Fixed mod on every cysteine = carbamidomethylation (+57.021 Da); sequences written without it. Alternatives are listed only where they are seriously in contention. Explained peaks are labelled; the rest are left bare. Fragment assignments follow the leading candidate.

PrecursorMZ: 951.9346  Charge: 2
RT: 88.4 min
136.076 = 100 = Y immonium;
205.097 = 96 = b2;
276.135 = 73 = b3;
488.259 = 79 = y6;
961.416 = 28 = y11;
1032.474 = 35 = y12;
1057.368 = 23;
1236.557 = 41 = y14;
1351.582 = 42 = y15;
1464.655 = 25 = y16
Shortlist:
  FGAYLDGFADAATDAGGAGR, good, 90%
Elemental formula: C83H119N23O29
Theoretical neutral mass: 1901.8544 Da
Precursor error: +0.1 ppm
Explained intensity: 96%
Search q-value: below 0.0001

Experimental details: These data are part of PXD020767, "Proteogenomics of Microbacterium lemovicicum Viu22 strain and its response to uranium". Source organism: Microbacterium sp. LEw-1055. The sample: strain: Viu22. Enzyme: trypsin. The mass spectrometer was Q Exactive HF.